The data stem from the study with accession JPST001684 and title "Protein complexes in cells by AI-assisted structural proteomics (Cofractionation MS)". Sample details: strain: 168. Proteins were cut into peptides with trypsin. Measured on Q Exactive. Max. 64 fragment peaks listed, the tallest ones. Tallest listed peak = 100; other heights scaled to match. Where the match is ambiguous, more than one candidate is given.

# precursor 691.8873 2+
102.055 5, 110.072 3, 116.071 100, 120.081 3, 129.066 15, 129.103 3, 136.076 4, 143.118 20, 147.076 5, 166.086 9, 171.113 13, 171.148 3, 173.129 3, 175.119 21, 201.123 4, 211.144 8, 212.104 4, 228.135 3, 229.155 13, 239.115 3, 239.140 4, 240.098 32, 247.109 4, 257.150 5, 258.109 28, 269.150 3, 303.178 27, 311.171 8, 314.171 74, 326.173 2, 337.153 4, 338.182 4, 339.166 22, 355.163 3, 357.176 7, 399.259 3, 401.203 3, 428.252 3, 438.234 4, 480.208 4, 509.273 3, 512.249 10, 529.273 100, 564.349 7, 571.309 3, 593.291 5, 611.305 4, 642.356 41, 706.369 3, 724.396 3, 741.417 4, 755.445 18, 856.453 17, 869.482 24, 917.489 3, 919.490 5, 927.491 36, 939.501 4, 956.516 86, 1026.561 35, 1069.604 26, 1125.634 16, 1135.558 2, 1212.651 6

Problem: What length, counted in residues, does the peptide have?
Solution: It contains 12 residues.

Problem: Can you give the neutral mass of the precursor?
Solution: 1381.760 Da, i.e. (m/z − 1.00728) × 2.

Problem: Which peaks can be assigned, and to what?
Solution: 529.273 y(4), 956.516 y(8), 314.171 b(3), 642.356 y(5), 240.098 int(EQ-18), 258.109 int(EQ), 303.178 y(2), 1069.604 y(9), 869.482 y(7), 175.119 y(1), 143.118 a(2), 755.445 y(6), 229.155 int(IE[+14.0157]-28), 171.113 b(2), 512.249 y(4)-17, 211.144 int(LP), 1212.651 y(10), 257.150 int(IE[+14.0157]), 102.055 E immonium, 611.305 b(6)-17, 239.140 int(IE[+14.0157]-18), 337.153 int(PEQ-18), 201.123 int(IS), 741.417 b(7), 939.501 y(8)-17, 428.252 int(ISNL), 173.129 int(IS-28), 228.135 int(NL), 355.163 int(PEQ), 724.396 b(7)-17

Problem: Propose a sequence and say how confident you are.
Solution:
#1 GIE[+14.0157]ISNLLPEQR (90%)

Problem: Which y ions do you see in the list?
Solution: y1, y2, y4, y5, y6, y7, y8, y9 and y10.

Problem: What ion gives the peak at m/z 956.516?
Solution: m/z 956.516 represents y(8), namely the last 8 residues (SNLLPEQR), charge 1+.

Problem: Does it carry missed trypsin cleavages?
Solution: Missed cleavages: none.

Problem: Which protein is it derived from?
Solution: Pyridoxal 5'-phosphate synthase subunit PdxS (pdxS, P37527), residues 277 to 288.